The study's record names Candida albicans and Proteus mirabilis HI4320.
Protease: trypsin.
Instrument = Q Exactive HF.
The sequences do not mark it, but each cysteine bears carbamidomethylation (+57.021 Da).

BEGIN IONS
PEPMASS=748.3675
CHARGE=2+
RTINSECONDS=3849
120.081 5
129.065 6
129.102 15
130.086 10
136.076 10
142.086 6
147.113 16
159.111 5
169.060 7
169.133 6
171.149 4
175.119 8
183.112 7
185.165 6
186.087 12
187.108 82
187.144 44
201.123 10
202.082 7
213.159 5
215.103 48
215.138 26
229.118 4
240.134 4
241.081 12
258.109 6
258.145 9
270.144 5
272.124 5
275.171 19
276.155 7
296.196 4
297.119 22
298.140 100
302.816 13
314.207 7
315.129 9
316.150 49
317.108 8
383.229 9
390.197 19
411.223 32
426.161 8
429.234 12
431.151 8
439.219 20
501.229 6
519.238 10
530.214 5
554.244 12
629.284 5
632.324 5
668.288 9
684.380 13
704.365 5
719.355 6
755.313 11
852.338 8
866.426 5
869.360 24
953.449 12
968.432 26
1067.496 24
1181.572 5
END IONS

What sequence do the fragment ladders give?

The precursor at m/z 748.3675 with charge 2+ has a neutral mass of 1494.720 Da.

y series (read from the C-terminus; start 19.018, water plus a proton):
y1 147.113: +128.095 = K
y2 276.155: +129.042 = E
y3 439.219: +163.064 = Y
y4 554.244: +115.025 = D
y5 668.288: +114.044 = N
y6 755.313: +87.025 = S
y7 869.360: +114.047 = N
y8 968.432: +99.072 = V
y9 1067.496: +99.064 = V
MH+ - last y ion: 428.23 = a gap (residues unknown)

b ladder, starting at 1.007 for a proton, read from the N-terminus:
b2 215.103: +214.096 = a gap that may be D + V (this step gives no order)
b3 316.150: +101.047 = T
b4 429.234: +113.084 = L/I

So far the sequence reads [214.096 Da]TLVVNSNDYEK, with masses in place of the unread parts. Leu and Ile weigh the same, so both are written L.

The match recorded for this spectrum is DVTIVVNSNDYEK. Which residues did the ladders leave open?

The gap of 214.096 is DV, calculated 214.095.
Calculated mass 1494.720 Da; observed 1494.720 Da.

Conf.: high, 99%
Peak annotations: y1-H2O+ = 129.10, y1-NH3+ = 130.09, Imm-Y = 136.08, y1+ = 147.11, internal-VT-H2O = 183.11, internal-IV-CO = 185.17, a2+ = 187.11, internal-TI-CO = 187.14, internal-VT = 201.12, internal-NS = 202.08, internal-IV = 213.16, b2+ = 215.10, internal-TI = 215.14, y2-H2O+ = 258.15, y2+ = 276.16, internal-VTI-H2O = 296.20, b3-H2O+ = 298.14, internal-VTI = 314.21, b3+ = 316.15, internal-SND = 317.11, b4-H2O+ = 411.22, b4+ = 429.23, internal-NSND = 431.15, y3+ = 439.22, y4+ = 554.24, y5+ = 668.29, y6+ = 755.31, y7-NH3+ = 852.34, y7+ = 869.36, y8+ = 968.43, y9+ = 1067.50